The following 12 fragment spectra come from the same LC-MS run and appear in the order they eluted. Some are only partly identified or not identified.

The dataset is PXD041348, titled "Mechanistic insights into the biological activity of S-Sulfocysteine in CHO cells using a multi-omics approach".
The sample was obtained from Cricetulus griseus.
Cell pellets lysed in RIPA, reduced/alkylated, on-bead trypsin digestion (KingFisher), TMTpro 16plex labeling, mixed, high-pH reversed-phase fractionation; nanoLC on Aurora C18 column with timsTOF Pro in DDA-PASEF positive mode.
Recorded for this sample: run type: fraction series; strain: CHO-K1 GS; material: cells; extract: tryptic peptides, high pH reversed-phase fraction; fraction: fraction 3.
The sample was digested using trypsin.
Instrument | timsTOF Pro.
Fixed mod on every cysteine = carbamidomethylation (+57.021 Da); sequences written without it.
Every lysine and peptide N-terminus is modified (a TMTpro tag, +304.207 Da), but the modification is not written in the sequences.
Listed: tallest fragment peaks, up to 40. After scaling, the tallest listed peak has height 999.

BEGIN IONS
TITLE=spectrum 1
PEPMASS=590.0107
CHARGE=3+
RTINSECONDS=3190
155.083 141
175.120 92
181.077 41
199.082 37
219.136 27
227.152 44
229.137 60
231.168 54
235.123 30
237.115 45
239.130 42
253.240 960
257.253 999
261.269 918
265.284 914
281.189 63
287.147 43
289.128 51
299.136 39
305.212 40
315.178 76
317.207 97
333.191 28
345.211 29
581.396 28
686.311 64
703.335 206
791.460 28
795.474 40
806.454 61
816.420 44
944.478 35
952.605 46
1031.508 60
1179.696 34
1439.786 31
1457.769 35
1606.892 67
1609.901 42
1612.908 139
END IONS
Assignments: 175.120 y1; 305.212 whole tag; 315.178 y3-H2O; 333.191 y3; 686.311 y7-NH3; 703.335 y7; 816.420 y8; 944.478 y9; 952.605 b3; 1031.508 y10
Peptide call: KSQLPGSESAR [high, 90%]
Mods: only the fixed ones
Formula: C63[13C]14H132N18[15N]4O24
Share of listed intensity explained: 12%
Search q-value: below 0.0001

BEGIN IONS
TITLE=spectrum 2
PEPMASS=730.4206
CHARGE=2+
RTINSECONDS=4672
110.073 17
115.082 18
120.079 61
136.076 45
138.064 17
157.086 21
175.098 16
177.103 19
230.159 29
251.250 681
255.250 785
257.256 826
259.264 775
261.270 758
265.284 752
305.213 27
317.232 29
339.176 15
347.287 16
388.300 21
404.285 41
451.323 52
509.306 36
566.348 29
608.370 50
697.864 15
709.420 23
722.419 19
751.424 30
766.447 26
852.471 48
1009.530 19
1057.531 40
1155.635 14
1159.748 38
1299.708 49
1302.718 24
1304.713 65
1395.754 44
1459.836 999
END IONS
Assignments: 120.079 F immonium; 305.213 whole tag; 451.323 y1; 509.306 b2; 566.348 y2; 608.370 b3; 709.420 b4; 751.424 y5; 766.447 b5; 852.471 y6; 1009.530 b8; 1459.836 parent
Peptide call: GFVTGGADK [high, 90%]
Mods: only the fixed ones
Formula: C53[13C]14H108N12[15N]4O19
Share of listed intensity explained: 21%
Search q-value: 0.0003

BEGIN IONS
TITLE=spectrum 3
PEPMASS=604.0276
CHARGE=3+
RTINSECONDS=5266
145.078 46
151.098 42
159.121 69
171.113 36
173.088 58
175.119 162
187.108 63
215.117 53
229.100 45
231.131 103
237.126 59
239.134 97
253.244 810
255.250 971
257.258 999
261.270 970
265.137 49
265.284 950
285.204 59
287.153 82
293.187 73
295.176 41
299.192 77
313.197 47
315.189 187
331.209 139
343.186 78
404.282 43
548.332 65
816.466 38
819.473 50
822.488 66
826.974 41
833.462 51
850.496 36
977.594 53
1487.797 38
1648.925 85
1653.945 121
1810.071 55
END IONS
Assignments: 175.119 y1; 215.117 y2-NH3; 313.197 y3-H2O; 331.209 y3; 404.282 b1; 548.332 b3; 833.462 b6; 977.594 y6
Peptide call: VSGLGDKVDVGR [high, 90%]
Mods: only the fixed ones
Formula: C66[13C]14H138N18[15N]4O24
Share of listed intensity explained: 9%
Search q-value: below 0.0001

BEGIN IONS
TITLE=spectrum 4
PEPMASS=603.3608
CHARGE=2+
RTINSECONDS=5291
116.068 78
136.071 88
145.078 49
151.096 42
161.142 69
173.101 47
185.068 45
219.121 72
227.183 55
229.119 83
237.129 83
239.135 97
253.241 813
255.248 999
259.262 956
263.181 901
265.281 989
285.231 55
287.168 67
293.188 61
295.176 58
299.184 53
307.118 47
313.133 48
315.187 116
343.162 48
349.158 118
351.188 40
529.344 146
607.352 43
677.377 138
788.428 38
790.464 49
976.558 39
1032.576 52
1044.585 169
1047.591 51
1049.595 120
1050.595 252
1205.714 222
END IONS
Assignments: 529.344 y4; 677.377 b4; 788.428 y7; 790.464 b5; 1205.714 parent
Peptide call: LGSDLIQR [high, 90%]
Mods: only the fixed ones
Formula: C46[13C]7H93N13[15N]2O16
Share of listed intensity explained: 8%
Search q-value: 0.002
Source protein: IKBKB interacting protein (Ikbip, A0A8C2QIP6)
Protein's organism: Cricetulus griseus

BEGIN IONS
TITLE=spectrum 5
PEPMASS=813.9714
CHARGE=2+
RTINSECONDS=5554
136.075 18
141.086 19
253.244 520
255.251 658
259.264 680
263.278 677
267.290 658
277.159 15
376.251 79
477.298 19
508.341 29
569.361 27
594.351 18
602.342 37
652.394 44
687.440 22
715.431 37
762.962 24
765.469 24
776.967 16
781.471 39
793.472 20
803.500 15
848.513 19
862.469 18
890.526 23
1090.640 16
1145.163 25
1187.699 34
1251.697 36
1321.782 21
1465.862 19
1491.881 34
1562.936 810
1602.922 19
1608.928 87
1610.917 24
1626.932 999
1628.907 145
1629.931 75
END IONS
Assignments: 376.251 b1; 602.342 b3; 652.394 y3; 687.440 a4; 715.431 b4; 765.469 y4; 848.513 y5-CH4SO; 862.469 b5; 1090.640 y7-CH4SO; 1187.699 y8-CH4SO; 1251.697 y8; 1626.932 parent
Peptide call: APEIM(+15.99)LNSK [high, 90%]
Mods: oxidation on M5
Formula: C59[13C]14H125N13[15N]4O21S
Share of listed intensity explained: 22%
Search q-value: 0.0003

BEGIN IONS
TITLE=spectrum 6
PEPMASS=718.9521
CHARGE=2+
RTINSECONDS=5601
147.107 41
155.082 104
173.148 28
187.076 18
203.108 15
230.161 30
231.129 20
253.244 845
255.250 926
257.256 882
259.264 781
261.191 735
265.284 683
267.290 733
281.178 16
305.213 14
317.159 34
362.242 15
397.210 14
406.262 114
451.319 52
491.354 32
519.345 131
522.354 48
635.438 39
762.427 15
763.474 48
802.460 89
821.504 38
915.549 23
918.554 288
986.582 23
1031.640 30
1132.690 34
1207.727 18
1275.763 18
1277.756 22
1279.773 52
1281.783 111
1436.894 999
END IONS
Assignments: 305.213 whole tag; 406.262 b1; 451.319 y1; 491.354 a2; 519.345 b2; 522.354 y2; 635.438 y3; 802.460 b5; 821.504 y5; 915.549 b6; 918.554 y6; 986.582 b7; 1031.640 y7; 1436.894 parent
Peptide call: TLPGELAK [high, 90%]
Mods: only the fixed ones
Formula: C53[13C]14H115N11[15N]4O18
Share of listed intensity explained: 24%
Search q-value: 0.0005
Source protein: Nucleolar protein 1 (Nop2, G3GUM9)
Protein's organism: Cricetulus griseus

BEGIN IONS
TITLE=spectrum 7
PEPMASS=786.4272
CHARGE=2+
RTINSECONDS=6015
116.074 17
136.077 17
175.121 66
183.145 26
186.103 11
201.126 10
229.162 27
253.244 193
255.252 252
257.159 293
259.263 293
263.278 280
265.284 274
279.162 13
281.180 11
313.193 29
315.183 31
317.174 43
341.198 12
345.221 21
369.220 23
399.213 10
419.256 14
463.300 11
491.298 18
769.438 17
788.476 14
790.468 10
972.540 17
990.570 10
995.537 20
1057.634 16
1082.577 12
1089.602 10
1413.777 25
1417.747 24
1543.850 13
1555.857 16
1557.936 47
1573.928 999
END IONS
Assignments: 175.121 y1; 463.300 a1; 491.298 b1
Peptide call: WSPESPLQAPR [low, 60%]

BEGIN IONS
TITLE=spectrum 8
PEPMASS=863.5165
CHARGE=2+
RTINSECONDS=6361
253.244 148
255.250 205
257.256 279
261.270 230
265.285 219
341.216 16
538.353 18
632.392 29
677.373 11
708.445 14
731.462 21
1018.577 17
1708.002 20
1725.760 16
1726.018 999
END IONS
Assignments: 538.353 y2; 632.392 b3; 731.462 b4; 1018.577 b7; 1726.018 parent
Peptide call: DVLVATDVASK [high, 90%]
Mods: only the fixed ones
Formula: C64[13C]14H134N14[15N]4O24
Share of listed intensity explained: 48%
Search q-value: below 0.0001

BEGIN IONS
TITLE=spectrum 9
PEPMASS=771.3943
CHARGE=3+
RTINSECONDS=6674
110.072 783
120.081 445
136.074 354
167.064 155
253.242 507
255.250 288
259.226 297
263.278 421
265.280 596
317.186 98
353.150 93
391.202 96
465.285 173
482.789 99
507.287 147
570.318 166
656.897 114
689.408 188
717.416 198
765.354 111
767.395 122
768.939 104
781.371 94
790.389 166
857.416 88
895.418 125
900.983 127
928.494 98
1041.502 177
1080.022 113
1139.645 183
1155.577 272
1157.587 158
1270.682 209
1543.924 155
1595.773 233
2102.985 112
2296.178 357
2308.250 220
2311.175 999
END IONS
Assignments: 110.072 H immonium; 120.081 F immonium; 136.074 Y immonium; 895.418 y8; 928.494 b6; 1155.577 y10; 1157.587 b8; 1270.682 b9; 1595.773 y14
Peptide call: AGHFPNTQLFDNTVGAYR [high, 90%]
Mods: only the fixed ones
Formula: C98[13C]7H155N27[15N]2O30
Share of listed intensity explained: 28%
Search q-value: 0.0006
Source protein: Transmembrane protein (Tmem223, G3II28)
Protein's organism: Cricetulus griseus

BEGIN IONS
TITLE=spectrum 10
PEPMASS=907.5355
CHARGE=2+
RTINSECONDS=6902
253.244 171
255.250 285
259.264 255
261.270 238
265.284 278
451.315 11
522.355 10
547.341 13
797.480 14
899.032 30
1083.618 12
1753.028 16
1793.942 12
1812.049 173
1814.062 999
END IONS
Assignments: 451.315 y1; 522.355 y2; 547.341 b2; 797.480 y4; 899.032 parent-NH3++; 1083.618 y7; 1814.062 parent
Peptide call: ELALNTAQFAK [high, 90%]
Mods: only the fixed ones
Formula: C70[13C]14H138N16[15N]4O23
Share of listed intensity explained: 43%
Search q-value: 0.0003
Source protein: Sorting nexin-1 (Snx1, G3H530)
Protein's organism: Cricetulus griseus

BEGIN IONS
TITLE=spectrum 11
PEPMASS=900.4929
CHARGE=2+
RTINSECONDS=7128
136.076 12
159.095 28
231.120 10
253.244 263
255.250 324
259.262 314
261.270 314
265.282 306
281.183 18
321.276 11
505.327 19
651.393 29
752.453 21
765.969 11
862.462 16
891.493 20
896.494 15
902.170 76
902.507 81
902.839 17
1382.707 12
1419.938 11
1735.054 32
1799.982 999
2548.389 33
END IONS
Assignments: 505.327 b2; 651.393 y3; 752.453 y4; 862.462 b5; 891.493 parent-H2O++; 1382.707 y9; 1799.982 parent
Peptide call: LSPEMWTAEK [high, 90%]
Mods: only the fixed ones
Formula: C69[13C]14H132N14[15N]4O23S
Share of listed intensity explained: 37%
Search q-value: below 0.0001
Source protein: NADH dehydrogenase [ubiquinone] 1 alpha subcomplex assembly factor 4 (Ndufaf4, A0A3L7I490)
Protein's organism: Cricetulus griseus

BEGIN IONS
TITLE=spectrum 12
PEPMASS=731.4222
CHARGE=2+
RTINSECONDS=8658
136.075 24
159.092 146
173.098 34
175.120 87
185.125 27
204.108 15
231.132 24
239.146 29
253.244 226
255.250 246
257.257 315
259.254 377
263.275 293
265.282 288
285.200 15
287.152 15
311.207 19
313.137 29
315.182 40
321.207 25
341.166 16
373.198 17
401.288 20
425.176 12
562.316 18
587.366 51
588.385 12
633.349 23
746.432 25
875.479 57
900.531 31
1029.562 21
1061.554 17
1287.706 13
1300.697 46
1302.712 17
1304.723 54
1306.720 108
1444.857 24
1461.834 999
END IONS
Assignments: 159.092 W immonium; 175.120 y1; 401.288 y3; 562.316 b2; 587.366 y4; 633.349 b3; 746.432 b4; 875.479 b5; 900.531 y7; 1029.562 y8; 1061.554 b6; 1287.706 b8; 1461.834 parent
Peptide call: QEALEWLLR [high, 90%]
Mods: only the fixed ones
Formula: C61[13C]7H109N15[15N]2O18
Share of listed intensity explained: 39%
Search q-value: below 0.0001
Source protein: Xaa-Pro aminopeptidase 1 (Xpnpep1, A0A8C2MYB7)
Protein's organism: Cricetulus griseus